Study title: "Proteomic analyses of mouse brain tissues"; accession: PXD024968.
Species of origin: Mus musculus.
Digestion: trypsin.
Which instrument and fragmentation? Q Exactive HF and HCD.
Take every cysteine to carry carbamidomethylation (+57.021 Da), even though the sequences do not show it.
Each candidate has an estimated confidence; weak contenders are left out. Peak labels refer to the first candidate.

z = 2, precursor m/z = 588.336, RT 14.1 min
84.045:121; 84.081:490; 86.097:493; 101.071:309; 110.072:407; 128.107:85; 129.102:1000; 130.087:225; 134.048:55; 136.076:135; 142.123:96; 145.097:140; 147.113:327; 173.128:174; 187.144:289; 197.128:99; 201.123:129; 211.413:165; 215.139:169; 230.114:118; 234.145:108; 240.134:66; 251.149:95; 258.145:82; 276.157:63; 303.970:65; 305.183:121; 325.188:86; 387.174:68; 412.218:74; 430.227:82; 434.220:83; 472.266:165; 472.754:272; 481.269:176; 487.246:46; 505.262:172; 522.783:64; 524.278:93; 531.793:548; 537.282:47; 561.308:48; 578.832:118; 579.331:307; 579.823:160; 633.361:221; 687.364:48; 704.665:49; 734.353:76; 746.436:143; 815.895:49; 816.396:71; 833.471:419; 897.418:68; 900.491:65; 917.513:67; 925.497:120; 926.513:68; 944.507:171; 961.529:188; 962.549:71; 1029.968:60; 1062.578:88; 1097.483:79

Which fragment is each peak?
mz,ion
84.045,imm E-H2O
84.081,imm K-NH3
86.097,imm L/I
101.071,imm Q
129.102,y1-H2O
130.087,y1-NH3
147.113,y1
173.128,int. SL-CO
187.144,a2
197.128,b2-H2O
201.123,int. SL
215.139,b2
230.114,int. TQ
234.145,y2
305.183,y3
325.188,b3-H2O
412.218,b4-H2O
430.227,b4
434.220,y4
472.266,y9-H2O 2+
472.754,y9-NH3 2+
481.269,y9 2+
487.246,y5-H2O
505.262,y5
522.783,y10-H2O 2+
531.793,y10 2+
579.331,prec-H2O 2+
579.823,prec-NH3 2+
633.361,y6
746.436,y7
833.471,y8
925.497,b9-NH3
944.507,y9-NH3
961.529,y9
1062.578,y10

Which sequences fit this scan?
ITQSLKAEASK (confidence 0.99)

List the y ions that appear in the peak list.
y1, y2, y3, y4, y5, y6, y7, y8, y9 and y10.

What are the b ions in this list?
b2 and b4.

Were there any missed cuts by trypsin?
1 in total, after K6.

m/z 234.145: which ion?
The peak at m/z 234.145 is the ion y2, which here means the last 2 residues (SK), charge 1+.